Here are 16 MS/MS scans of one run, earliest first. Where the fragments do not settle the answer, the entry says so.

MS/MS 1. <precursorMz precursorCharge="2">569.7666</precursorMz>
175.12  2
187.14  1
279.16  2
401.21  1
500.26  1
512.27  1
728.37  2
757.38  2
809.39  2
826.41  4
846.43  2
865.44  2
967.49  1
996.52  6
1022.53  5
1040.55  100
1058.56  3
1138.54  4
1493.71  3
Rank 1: TLS[+79.9663]AERPER 65%; or T[+79.9663]LSAERPER 20%
Fragment annotation for the leading candidate: 175.12 y_1; 401.21 y_3; 279.16 y_4^2; 757.38 y_6; 826.41 y_7-98; 187.14 a_2

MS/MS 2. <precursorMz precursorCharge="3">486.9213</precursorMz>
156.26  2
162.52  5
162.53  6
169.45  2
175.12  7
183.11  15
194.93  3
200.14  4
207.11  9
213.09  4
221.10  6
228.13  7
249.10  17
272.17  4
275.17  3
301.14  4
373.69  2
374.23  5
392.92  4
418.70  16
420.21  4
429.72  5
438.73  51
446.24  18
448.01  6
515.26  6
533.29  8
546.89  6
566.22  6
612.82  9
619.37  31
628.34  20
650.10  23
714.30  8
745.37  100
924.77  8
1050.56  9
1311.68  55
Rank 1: FSGGTFDKPIHPR 80%
Fragment annotation: 175.12 y_1; 272.17 y_2; 619.37 y_5; 374.23 y_6^2; 612.82 y_11^2; 1311.68 y_12; 207.11 a_2

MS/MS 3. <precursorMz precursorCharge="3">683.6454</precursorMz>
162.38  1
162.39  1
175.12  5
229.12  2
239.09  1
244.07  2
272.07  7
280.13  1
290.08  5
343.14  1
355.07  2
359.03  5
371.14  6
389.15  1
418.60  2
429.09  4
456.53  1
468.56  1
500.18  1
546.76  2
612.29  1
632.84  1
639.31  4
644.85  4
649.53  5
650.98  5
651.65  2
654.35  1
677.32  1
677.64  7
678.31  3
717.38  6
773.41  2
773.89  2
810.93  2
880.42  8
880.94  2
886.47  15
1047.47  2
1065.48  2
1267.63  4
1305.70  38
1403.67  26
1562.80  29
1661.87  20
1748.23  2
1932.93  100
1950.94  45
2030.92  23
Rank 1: EC[+57.0215]VEQPPRS[+79.9663]PSEELRR 90%
Modifications: carbamidomethylation on C2 and phosphorylation on S9 | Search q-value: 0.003
Fragment annotation: 175.12 y_1; 886.47 y_7; 1403.67 y_11; 880.42 y_14^2; 290.08 b_2; 389.15 b_3; 1305.70 y_11-98; 717.38 y_12-98^2; 1562.80 y_13-98; 1661.87 y_14-98; 272.07 b_2-18; 371.14 b_3-18; 500.18 b_4-18; 1065.48 b_9-98; 650.98 p-98^3; 677.64 p-18^3; 229.12 internal-VE

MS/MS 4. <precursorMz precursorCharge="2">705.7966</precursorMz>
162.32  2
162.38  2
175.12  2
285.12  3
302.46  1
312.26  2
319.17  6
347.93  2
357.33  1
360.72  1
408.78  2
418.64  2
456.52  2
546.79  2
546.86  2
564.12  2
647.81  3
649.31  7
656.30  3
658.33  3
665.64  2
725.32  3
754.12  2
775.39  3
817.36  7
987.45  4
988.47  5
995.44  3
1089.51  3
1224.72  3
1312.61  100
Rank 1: not identified

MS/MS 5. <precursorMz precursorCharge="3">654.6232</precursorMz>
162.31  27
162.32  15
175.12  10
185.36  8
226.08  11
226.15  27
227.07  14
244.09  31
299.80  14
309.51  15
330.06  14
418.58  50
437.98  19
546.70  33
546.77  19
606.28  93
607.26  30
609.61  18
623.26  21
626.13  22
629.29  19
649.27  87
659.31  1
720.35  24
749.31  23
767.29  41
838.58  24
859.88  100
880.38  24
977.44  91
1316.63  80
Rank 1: DQSDEAPKNPLC[+57.0215]TDSER 90%
Modifications: carbamidomethylation on C12 | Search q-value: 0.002
Fragment annotation: 175.12 y_1; 607.26 y_5; 767.29 y_6; 880.38 y_7; 977.44 y_8; 1316.63 y_11; 859.88 y_15^2; 244.09 b_2; 226.08 b_2-18; 227.07 b_2-17; 226.15 internal-PK

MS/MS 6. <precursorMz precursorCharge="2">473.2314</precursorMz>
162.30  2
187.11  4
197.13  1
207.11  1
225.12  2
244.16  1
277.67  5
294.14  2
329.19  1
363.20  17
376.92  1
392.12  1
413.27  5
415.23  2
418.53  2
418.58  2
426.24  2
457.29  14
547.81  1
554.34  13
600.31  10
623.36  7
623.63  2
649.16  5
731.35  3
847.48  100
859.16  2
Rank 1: [-17.0265]-QLS[+79.9663]PPRGK 65%
Fragment annotation: 457.29 y_4; 554.34 y_5; 277.67 y_5^2; 225.12 b_2; 392.12 b_3; 187.11 y_2-17; 623.36 y_6-98; 207.11 b_2-18; 294.14 b_3-98; 197.13 a_2

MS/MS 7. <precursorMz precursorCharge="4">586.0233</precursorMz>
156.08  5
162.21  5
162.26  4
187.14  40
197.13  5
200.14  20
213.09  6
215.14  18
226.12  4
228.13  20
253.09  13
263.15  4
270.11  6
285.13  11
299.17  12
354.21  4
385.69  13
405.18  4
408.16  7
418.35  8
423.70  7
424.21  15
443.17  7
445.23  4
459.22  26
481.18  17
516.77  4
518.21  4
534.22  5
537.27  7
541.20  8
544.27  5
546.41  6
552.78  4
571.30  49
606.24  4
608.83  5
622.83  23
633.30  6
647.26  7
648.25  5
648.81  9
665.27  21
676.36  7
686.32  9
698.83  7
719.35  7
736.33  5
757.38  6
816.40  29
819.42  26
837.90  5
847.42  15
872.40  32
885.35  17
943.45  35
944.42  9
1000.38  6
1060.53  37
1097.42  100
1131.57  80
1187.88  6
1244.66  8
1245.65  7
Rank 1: no peptide assigned

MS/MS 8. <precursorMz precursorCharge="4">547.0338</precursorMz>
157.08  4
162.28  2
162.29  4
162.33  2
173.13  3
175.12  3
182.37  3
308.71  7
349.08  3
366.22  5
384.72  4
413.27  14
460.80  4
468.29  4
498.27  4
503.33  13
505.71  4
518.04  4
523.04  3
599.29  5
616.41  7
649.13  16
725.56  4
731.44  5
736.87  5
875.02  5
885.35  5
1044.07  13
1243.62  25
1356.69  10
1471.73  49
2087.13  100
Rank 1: S[+79.9663]RPSSRPSSVYGLDLSIKR 20%; or S[+79.9663]RPSSRPSSVYGLDLSLKR 20%; or SRPSSRPSS[+79.9663]VYGLDLSIKR 15%; or SRPSSRPS[+79.9663]SVYGLDLSIKR 10%
Fragment annotation for the leading candidate: 175.12 y_1; 503.33 y_4; 616.41 y_5; 308.71 y_5^2; 731.44 y_6; 366.22 y_6^2; 1243.62 b_12-98; 1356.69 b_13-98; 1471.73 b_14-98

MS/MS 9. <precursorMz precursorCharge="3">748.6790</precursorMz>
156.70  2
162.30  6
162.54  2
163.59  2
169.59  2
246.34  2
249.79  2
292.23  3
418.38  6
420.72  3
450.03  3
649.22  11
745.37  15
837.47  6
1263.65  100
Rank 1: TMS[+79.9663]VQQPEPPMTPNPKPER 45%; or T[+79.9663]MSVQQPEPPMTPNPKPER 15%
Fragment annotation for the leading candidate: 837.47 y_7; 1263.65 y_11; 745.37 y_13^2

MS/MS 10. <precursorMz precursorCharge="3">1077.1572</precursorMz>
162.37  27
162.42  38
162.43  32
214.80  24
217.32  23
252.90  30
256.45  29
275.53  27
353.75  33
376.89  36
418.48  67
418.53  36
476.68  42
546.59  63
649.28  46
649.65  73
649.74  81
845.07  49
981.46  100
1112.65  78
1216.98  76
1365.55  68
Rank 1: no confident match

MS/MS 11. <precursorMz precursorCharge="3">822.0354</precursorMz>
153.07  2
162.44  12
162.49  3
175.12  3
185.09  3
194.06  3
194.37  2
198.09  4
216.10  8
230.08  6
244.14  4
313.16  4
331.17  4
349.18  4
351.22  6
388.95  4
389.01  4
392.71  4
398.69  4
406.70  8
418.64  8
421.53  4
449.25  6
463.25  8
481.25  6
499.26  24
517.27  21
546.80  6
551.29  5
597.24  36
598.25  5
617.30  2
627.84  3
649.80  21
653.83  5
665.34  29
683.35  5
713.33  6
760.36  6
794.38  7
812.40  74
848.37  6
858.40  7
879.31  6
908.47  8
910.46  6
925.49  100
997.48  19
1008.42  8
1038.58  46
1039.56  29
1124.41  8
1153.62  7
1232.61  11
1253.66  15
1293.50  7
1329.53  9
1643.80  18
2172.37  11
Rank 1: VAAHTANFLLNTSSGTTT[+79.9663]PASS[+79.9663]R 25%; or VAAHTANFLLNTSSGTT[+79.9663]TPASS[+79.9663]R 15%; or VAAHTANFLLNTSS[+79.9663]GTTTPASS[+79.9663]R 10%; or VAAHTANFLLNTSSGTTT[+79.9663]PAS[+79.9663]SR 10%
Fragment annotation for the leading candidate: 175.12 y_1; 597.24 y_5; 879.31 y_7; 1124.41 y_10; 551.29 b_6; 665.34 b_7; 812.40 b_8; 406.70 b_8^2; 925.49 b_9; 463.25 b_9^2; 1038.58 b_10; 1253.66 b_12; 244.14 y_2-98; 331.17 y_3-98; 499.26 y_5-98; 908.47 b_9-17; 198.09 internal-NT-18; 216.10 internal-NT

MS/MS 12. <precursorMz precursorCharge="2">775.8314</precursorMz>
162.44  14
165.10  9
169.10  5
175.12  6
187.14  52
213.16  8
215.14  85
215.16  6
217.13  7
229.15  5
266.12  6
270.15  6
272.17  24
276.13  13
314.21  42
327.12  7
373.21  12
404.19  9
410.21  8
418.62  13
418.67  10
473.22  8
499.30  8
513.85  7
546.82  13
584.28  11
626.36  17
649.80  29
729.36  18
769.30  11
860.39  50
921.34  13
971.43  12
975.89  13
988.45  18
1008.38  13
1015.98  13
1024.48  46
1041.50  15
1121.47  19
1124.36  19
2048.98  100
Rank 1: TLVLS[+79.9663]TSPTS[+79.9663]PC[+57.0215]K 20%; or TLVLSTS[+79.9663]PTS[+79.9663]PC[+57.0215]K 20%; or TLVLST[+79.9663]SPTS[+79.9663]PC[+57.0215]K 5%
Fragment annotation for the leading candidate: 404.19 y_3; 769.30 y_6; 1124.36 y_9; 215.14 b_2; 314.21 b_3; 473.22 y_4-98; 187.14 a_2

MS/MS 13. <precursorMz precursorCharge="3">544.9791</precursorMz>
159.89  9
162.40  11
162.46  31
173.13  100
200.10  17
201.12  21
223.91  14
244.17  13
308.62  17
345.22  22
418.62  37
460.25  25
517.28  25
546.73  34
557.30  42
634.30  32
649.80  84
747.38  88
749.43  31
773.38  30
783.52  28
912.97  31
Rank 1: not identified

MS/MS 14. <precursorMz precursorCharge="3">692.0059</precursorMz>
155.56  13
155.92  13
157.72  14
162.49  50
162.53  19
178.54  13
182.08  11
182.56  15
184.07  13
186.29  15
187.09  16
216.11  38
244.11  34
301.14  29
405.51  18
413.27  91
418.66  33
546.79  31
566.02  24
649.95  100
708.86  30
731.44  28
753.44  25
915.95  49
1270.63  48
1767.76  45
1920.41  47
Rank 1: GWGEVEFGAGDTHGPLFGLK 60%
Fragment annotation: 731.44 y_7; 708.86 y_14^2; 915.95 y_18^2; 244.11 b_2; 216.11 a_2

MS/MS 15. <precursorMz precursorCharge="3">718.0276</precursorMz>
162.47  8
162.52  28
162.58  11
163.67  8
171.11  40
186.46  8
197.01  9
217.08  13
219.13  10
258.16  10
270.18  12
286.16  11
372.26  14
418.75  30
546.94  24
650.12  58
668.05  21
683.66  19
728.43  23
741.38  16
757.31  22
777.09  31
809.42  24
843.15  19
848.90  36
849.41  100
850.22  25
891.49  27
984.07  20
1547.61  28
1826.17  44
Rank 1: GIVWSEDTLMEYLENPKK 90%
Modifications: none | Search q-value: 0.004
Fragment annotation: 372.26 y_3; 728.43 y_6; 891.49 y_7; 848.90 y_14^2; 171.11 b_2; 270.18 b_3

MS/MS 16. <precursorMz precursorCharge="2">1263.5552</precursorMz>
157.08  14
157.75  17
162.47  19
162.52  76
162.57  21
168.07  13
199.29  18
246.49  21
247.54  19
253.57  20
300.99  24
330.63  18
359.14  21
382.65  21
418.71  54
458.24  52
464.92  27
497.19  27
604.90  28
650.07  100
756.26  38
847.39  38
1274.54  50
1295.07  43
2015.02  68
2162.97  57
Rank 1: IVDGDFEAYEISGGTFISS[+79.9663]PGER 45%; or IVDGDFEAYEISGGTFIS[+79.9663]SPGER 10%
Fragment annotation for the leading candidate: 458.24 y_4; 1274.54 y_12; 847.39 b_8

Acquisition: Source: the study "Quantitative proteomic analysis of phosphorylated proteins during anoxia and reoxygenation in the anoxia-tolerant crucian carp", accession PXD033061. Organism of origin: Carassius carassius. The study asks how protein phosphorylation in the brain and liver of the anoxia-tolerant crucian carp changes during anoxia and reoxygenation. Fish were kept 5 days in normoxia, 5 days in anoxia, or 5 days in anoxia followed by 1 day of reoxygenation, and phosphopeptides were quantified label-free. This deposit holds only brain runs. The sample: material: brain; extract: phosphopeptides (TiO2 enrichment). Cleaved with trypsin. The measurements were made on Q Exactive.